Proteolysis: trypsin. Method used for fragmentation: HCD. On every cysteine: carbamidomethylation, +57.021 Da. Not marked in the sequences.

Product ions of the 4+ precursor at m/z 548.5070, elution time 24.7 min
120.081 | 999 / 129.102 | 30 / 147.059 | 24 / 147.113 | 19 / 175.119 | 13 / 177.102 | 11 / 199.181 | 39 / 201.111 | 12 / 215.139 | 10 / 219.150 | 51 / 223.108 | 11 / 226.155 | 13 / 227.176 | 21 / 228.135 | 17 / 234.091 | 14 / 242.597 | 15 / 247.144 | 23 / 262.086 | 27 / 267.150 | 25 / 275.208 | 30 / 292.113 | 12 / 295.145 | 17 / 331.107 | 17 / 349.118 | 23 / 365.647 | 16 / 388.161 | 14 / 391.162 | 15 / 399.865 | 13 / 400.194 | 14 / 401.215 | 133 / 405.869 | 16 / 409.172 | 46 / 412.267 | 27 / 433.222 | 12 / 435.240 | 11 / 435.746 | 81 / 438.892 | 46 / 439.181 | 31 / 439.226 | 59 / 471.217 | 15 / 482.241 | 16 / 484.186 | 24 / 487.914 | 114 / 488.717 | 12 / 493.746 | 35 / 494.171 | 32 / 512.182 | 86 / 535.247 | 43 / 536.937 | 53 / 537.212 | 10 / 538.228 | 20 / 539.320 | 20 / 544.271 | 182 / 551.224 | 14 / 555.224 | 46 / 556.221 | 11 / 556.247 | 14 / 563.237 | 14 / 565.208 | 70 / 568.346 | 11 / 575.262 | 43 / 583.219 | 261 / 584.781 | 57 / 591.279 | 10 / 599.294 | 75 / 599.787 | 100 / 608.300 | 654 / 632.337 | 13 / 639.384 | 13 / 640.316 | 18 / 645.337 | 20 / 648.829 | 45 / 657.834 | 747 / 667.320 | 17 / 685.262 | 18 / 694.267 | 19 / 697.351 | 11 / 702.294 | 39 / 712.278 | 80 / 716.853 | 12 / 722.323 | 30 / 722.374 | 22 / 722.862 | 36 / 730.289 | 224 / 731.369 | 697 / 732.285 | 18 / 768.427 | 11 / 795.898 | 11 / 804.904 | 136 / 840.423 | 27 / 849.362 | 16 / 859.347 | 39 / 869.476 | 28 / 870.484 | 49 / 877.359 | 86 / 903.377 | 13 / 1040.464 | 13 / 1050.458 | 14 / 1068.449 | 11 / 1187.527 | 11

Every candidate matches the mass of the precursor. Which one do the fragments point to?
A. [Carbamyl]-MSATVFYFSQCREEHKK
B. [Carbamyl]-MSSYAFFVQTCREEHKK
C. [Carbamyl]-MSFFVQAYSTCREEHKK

The answer is B, [Carbamyl]-MSSYAFFVQTCREEHKK. Matching b and y ions: 5 for A, 20 for B and 7 for C.

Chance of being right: 99%
Fragment annotation:
* 120.081 = imm. F
* 657.834 = y10++
* 731.369 = y11++
* 608.300 = y9++
* 583.219 = b5+
* 730.289 = b6+
* 544.271 = y8++
* 804.904 = y12++
* 487.914 = y11+++
* 599.787 = y9-NH3++
* 877.359 = b7+
* 512.182 = b4+
* 712.278 = b6-H2O+
* 599.294 = y9-H2O++
* 565.208 = b5-H2O+
* 439.226 = y10+++ M+1
* 536.937 = y12+++
* 219.150 = int FV-CO
* 555.224 = a5+
* 409.172 = int SSYA
* 438.892 = y10+++
* 648.829 = y10-H2O++
* 859.347 = b7-H2O+
* 702.294 = a6+
* 722.862 = y11-NH3++
* 493.746 = y7++
* 494.171 = b4-H2O+
* 129.102 = y1-H2O+
* 275.208 = y2+
* 840.423 = y13++
* 262.086 = b2+
* 412.267 = y3+
* 267.150 = int FF-CO
* 147.059 = a1+
* 484.186 = a4+
* 247.144 = int FV
* 349.118 = b3+
* 147.113 = y1+
* 295.145 = int FF
* 228.135 = int VQ
* 331.107 = b3-H2O+
* 849.362 = a7+
* 405.869 = y9+++
* 234.091 = a2+
* 795.898 = y12-H2O++
* 1187.527 = b10-H2O+